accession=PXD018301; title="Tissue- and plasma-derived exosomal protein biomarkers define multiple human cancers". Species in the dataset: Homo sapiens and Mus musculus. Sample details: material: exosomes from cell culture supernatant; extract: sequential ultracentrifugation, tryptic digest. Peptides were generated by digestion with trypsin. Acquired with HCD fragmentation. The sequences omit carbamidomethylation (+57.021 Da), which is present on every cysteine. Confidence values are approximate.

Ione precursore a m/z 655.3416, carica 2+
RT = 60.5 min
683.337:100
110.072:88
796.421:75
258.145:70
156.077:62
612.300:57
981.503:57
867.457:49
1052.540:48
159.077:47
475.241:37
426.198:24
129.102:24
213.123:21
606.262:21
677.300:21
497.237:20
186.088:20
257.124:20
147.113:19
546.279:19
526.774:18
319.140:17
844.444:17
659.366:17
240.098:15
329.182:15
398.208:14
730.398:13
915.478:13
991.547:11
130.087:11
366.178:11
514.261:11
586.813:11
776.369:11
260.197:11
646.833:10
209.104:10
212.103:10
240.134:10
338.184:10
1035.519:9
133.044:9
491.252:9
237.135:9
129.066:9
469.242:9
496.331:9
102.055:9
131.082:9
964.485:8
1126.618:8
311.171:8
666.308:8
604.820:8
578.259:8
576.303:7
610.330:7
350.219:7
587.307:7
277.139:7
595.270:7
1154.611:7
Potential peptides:
#1 TGVANALAHRYH (prob. 0.99)
Modified residues: none
Monoisotopic mass: 1308.6687 Da
Taxon: Bos taurus
Measured neutral mass: 1308.669 Da
Peptide ends: one end was not made by the enzyme
Stretches of unproven order: none
Peak identities: {"156.077": "y(1)", "319.140": "y(2)", "475.241": "y(3)", "612.300": "y(4)", "683.337": "y(5)", "796.421": "y(6)", "867.457": "y(7)", "981.503": "y(8)", "491.252": "y(8)^2", "1052.540": "y(9)", "526.774": "y(9)^2", "576.303": "y(10)^2", "604.820": "y(11)^2", "159.077": "b(2)", "258.145": "b(3)", "329.182": "b(4)", "514.261": "b(6)", "991.547": "b(10)", "1154.611": "b(11)", "595.270": "y(4)-NH3", "666.308": "y(5)-NH3", "964.485": "y(8)-NH3", "1035.519": "y(9)-NH3", "240.134": "b(3)-H2O", "311.171": "b(4)-H2O", "426.198": "b(5)-NH3", "497.237": "b(6)-NH3", "131.082": "a(2)", "1126.618": "a(11)", "646.833": "p-NH3^2", "186.088": "internal-AN", "209.104": "internal-AH", "257.124": "internal-ANA", "110.072": "imm. H"}